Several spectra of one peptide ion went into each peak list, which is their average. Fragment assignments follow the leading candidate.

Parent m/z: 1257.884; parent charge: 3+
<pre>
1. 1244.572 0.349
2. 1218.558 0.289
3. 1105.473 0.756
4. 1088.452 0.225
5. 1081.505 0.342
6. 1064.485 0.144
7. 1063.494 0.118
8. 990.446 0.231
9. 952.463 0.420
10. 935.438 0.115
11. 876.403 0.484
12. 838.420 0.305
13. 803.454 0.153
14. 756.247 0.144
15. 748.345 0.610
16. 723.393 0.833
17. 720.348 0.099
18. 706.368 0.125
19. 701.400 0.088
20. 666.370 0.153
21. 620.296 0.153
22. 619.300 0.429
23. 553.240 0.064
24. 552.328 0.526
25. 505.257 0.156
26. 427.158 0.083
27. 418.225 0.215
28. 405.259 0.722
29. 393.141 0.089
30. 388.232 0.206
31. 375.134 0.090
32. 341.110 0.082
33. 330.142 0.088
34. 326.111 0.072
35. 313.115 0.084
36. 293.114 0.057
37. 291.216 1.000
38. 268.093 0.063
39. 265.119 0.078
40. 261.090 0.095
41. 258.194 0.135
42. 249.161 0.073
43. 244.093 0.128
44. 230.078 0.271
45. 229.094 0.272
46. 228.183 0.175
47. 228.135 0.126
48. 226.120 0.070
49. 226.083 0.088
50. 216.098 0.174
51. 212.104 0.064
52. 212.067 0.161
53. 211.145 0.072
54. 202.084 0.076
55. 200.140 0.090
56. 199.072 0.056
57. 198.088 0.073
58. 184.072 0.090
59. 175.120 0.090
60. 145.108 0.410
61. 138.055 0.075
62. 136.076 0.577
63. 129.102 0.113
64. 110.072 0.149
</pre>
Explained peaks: 291.216 y1, 405.259 y2, 552.328 y3, 666.370 y4, 723.393 y5, 838.420 y6, 952.463 y7, 1081.505 y8, 1244.572 y9, 258.194 b1, 418.225 b2, 505.257 b3, 619.300 b4, 748.345 b5, 876.403 b6, 990.446 b7, 1105.473 b8, 1218.558 b9, 388.232 y2-NH3, 706.368 y5-NH3, 935.438 y7-NH3, 1063.494 y8-H2O, 1064.485 y8-NH3, 1088.452 b8-NH3, 720.348 a5, 184.072 internal-SN-H2O, 198.088 internal-TN-H2O, 202.084 internal-SN, 216.098 internal-TN, 226.083 internal-NE-H2O, 229.094 internal-NN, 230.078 internal-ND, 244.093 internal-NE, 261.090 internal-ME, 265.119 internal-TY, 293.114 internal-YE, 330.142 internal-TNN, 375.134 internal-NME, 393.141 internal-YDN, 136.076 imm Y, 145.108 tag ion, 620.296 b4 iso1
Assignment: (itraq4)-IC(cam)SNEQNDITNNNTYDNMELYENDGNFNK(itraq4)
Match confidence: 99%
Modified residues: an iTRAQ 4-plex tag on the N-terminus, carbamidomethylation on C2 and an iTRAQ 4-plex tag on K29
Calculated mass: 3770.6304 Da
Matched intensity: 85%
Cleavages seen: 18 of 28

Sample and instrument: Sampled organism(s): Plasmodium falciparum. Fragmentation | HCD.